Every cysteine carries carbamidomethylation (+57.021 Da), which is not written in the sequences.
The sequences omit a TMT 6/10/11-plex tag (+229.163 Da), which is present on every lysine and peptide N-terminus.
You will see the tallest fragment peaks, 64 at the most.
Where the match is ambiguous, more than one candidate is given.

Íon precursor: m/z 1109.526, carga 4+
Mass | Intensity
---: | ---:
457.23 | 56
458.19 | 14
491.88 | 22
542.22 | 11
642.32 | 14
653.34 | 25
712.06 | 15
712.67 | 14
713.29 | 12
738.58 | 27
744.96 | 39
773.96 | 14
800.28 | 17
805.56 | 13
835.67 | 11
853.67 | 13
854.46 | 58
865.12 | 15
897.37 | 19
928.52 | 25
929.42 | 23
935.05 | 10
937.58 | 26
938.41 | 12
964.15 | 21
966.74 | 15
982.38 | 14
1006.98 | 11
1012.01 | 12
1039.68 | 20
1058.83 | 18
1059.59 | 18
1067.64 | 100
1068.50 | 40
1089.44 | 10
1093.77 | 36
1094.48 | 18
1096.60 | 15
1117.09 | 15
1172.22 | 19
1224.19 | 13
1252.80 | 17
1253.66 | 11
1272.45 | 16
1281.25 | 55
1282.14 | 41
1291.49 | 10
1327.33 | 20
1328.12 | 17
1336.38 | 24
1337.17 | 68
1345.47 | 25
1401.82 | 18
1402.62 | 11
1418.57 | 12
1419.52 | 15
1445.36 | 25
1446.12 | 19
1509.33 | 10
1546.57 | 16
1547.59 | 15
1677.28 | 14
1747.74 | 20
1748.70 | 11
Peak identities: 457.23 [b2+]; 458.19 [b2+ isotope]; 491.88 [y6++]; 542.22 [y7++]; 642.32 [y3+]; 653.34 [b4+]; 800.28 [b5+]; 805.56 [y12++]; 835.67 [y21+++]; 854.46 [y22+++]; 897.37 [y23+++]; 928.52 [b6+]; 935.05 [y24+++]; 937.58 [y14++]; 982.38 [y6+]; 1039.68 [y16++]; 1067.64 [y18-H3PO4++]; 1093.77 [b20-H2O++]; 1224.19 [y20++]; 1252.80 [y21++]; 1281.25 [y22++]; 1345.47 [y23++]; 1401.82 [y24++]; 1418.57 [b11+]; 1445.36 [y25++]; 1509.33 [y27++]; 1546.57 [b13+]; 1547.59 [b13+ isotope]
Candidate sequences:
1. QVPVM[+15.9949]QGTGM[+15.9949]QGASIQGGSQPGGFS[+79.9663]PGQNQVTPQDHEK, probability 0.45
2. QVPVM[+15.9949]QGTGM[+15.9949]QGASIQGGS[+79.9663]QPGGFSPGQNQVTPQDHEK, probability 0.40
3. QVPVM[+15.9949]QGTGM[+15.9949]QGAS[+79.9663]IQGGSQPGGFSPGQNQVTPQDHEK, probability 0.15
Protein: Cleavage stimulation factor subunit 2 (CSTF2, P33240); Taxon: Homo sapiens

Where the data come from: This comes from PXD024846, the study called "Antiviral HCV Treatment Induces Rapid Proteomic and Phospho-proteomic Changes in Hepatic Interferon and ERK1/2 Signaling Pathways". The origin of the sample is Homo sapiens. The study asks how the liver proteome and phosphoproteome change when chronic hepatitis C is treated with direct-acting antivirals. Paired liver biopsies from 8 patients, taken before and immediately after treatment, were TMT-labelled and analysed for global proteins and phosphopeptides. Sample details: material: liver biopsy; clinical group: chronic hepatitis C virus infection; treatment: before and after direct-acting antiviral therapy mixed in TMT plex. Instrument = Orbitrap Fusion. Low-resolution MS/MS; allow 0.5 m/z on fragment masses.